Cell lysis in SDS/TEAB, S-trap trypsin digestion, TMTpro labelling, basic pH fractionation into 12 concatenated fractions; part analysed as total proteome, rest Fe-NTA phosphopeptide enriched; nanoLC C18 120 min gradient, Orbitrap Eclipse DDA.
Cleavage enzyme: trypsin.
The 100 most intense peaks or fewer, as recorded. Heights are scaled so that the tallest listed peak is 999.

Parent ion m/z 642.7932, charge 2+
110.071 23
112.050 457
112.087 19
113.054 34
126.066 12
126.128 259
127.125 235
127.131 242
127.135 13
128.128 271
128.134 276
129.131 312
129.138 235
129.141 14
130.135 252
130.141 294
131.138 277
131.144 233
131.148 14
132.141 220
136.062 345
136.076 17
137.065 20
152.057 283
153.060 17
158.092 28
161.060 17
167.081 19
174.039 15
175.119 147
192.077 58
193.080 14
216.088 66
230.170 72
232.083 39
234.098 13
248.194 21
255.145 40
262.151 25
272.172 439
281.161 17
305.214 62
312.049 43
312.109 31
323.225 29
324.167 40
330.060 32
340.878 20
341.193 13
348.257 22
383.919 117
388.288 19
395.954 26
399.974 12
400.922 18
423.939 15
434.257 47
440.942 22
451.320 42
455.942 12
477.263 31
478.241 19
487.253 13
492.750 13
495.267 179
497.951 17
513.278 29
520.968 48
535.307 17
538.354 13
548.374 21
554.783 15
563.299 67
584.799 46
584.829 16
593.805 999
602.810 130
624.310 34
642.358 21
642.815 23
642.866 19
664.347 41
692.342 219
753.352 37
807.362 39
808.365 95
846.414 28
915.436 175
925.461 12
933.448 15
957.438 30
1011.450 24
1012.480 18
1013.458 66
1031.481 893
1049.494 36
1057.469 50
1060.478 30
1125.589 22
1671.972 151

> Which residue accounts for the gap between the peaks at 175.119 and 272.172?
Peak-to-peak difference 97.053; matches proline (P), residue mass 97.053.

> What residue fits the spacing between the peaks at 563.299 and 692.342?
Observed difference: 129.043. Matching residue: glutamate (E). Residue mass: 129.043.

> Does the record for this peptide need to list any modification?
Yes. To be listed: a TMTpro tag on the N-terminus and phosphorylation on S6.

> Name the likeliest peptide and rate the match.
[TMTpro]-EEEPGS[Phospho]PR
Confidence in the match: very strong
Alternative assignments: none in contention

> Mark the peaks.
175.119: y1+ +R | 272.172: y2+ +P | 434.257: b1+ +[TMTpro]-E | 563.299: b2+ +E | 692.342: b3+ +E | 846.414: b5+ +PG | 158.092: y1-NH3+ | 255.145: y2-NH3+ | 341.193: y3-H3PO4+ | 495.267: y5-H3PO4+ | 624.310: y6-H3PO4+ | 753.352: y7-H3PO4+ | 915.436: b6-H3PO4+ | 535.307: a2+ | 664.347: a3+ | 593.805: parent-H3PO4++ | 112.087: imm. R-NH3 | 305.214: cleaved tag | 126.128: reporter | 127.125: reporter | 127.131: reporter | 127.135: reporter | 128.128: reporter | 128.134: reporter | 129.131: reporter | 129.138: reporter | 129.141: reporter | 130.135: reporter | 130.141: reporter | 131.138: reporter | 131.144: reporter | 131.148: reporter | 132.141: reporter

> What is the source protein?
Tumor suppressor candidate gene 1 protein homolog (Tusc1, Q673H1), residues 141 to 148.

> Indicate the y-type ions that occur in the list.
y1 and y2.